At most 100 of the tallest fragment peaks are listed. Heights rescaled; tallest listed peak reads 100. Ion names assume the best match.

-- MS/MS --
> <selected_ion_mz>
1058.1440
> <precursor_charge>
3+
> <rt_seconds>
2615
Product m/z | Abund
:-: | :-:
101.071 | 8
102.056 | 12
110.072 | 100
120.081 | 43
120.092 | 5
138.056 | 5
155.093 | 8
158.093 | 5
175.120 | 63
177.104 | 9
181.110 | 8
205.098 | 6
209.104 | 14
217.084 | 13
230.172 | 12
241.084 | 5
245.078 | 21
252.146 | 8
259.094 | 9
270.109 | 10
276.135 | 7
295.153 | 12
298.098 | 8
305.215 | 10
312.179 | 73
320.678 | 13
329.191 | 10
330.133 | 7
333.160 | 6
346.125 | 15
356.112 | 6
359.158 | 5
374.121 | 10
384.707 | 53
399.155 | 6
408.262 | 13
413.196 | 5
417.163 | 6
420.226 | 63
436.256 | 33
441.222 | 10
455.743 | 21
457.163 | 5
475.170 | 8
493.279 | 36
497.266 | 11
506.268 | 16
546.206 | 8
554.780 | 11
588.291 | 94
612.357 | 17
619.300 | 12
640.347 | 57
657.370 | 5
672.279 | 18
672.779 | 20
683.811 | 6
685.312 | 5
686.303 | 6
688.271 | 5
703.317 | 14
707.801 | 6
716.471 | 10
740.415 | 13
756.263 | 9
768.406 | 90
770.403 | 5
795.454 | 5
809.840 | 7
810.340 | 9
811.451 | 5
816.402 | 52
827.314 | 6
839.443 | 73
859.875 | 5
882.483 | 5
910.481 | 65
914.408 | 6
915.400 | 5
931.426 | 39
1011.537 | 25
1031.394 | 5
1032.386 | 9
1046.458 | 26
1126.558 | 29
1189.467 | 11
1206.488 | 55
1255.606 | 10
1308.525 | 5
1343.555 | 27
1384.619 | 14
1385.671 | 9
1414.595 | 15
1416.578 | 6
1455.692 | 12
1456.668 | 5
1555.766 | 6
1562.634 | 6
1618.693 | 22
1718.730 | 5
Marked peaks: y1 +R at 175.120 | y2 +H at 312.179 | y3 +E at 441.222 | y4 +F at 588.291 | y5 +D at 703.317 | y6 +L at 816.402 | y7 +D at 931.426 | y8 +D at 1046.458 | y9 +C(+57.02) at 1206.488 | y10 +H at 1343.555 | y10 2+ at 672.279 | y11 +A at 1414.595 | y11 2+ at 707.801 | y13 2+ +GF at 809.840 | b1 +(+304.21)-M at 436.256 | b2 +G at 493.279 | b3 +F at 640.347 | b4 +Q at 768.406 | b5 +A at 839.443 | b6 +A at 910.481 | b7 +T at 1011.537 | b8 +D at 1126.558 | b9 +E at 1255.606 | b11 +EA at 1455.692 | y1-NH3 at 158.093 | y2-NH3 at 295.153 | y5-H2O at 685.312 | y7-NH3 at 914.408 | y9-NH3 at 1189.467 | a1 at 408.262 | a3 at 612.357 | a4 at 740.415 | a5 at 811.451 | a6 at 882.483 | internal GF-CO at 177.104 | internal AH-CO at 181.110 | internal GF at 205.098 | internal AH at 209.104 | internal TD at 217.084 | internal EE-H2O at 241.084 | internal DE at 245.078 | internal EE at 259.094 | internal FQ at 276.135 | internal HC(+57.02) at 298.098 | internal EEA at 330.133 | internal GFQ at 333.160 | internal TDE at 346.125 | internal DEE-H2O at 356.112 | internal AATD at 359.158 | internal DEE at 374.121 | internal GFAH at 413.196 | internal ATDE at 417.163 | internal TDEE at 475.170 | imm Q at 101.071 | imm E at 102.056 | imm H at 110.072 | imm F at 120.081 | whole tag at 305.215 | y10 2+ M+1 at 672.779 | y13 2+ M+1 at 810.340
Best match: (+304.21)-MGFQAATDEEAVGFAHC(+57.02)DDLDFEHR (0.99)
Mods: a TMTpro tag on the N-terminus and carbamidomethylation on C17
Calculated monoisotopic mass: 3171.3987 Da
Intensity explained: 76%
Backbone bonds with an ion: 22 of 24
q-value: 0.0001
Protein: Vesicular inhibitory amino acid transporter (Slc32a1, O35633)
Position in protein: 31-55
Organism: Mus musculus

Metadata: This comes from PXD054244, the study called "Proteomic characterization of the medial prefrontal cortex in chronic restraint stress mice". The specimen is from Mus musculus. Protease: trypsin. Tandem mass spectra were obtained on Orbitrap Fusion Lumos.